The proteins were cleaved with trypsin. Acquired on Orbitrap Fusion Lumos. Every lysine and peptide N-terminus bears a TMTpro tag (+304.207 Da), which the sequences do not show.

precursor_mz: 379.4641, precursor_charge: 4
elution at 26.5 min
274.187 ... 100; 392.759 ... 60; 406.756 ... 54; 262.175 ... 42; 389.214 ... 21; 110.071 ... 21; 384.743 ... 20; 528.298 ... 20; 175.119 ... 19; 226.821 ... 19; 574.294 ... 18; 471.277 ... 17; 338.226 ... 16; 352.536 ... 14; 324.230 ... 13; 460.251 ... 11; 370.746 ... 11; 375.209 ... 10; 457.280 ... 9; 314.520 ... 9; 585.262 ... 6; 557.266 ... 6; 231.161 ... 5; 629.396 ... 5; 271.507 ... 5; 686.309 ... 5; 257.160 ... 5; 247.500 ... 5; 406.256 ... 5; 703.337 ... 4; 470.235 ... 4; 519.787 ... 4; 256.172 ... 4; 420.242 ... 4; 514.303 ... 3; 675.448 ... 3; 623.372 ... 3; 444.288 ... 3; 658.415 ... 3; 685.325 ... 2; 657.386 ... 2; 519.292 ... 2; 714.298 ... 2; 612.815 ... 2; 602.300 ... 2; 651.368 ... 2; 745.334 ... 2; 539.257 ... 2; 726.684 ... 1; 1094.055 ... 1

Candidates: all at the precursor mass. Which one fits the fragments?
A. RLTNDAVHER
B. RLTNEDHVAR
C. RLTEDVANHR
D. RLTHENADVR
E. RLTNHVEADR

(D)

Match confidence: 0.99
Interpreted peaks: [(110.071, "imm(H)"), (175.119, "y1"), (231.161, "b1++"), (257.160, "y2-NH3"), (271.507, "b4+++"), (274.187, "y2"), (314.520, "b5+++"), (338.226, "b3++"), (352.536, "b6+++"), (375.209, "precursor-NH3++++"), (389.214, "y3"), (406.756, "b4++"), (460.251, "y4"), (471.277, "b5++"), (519.292, "b6-H2O++"), (519.787, "b6-NH3++"), (528.298, "b6++"), (557.266, "y5-NH3"), (574.294, "y5"), (612.815, "b8-NH3++"), (658.415, "b3-NH3"), (675.448, "b3"), (685.325, "y6-H2O"), (686.309, "y6-NH3"), (703.337, "y6")]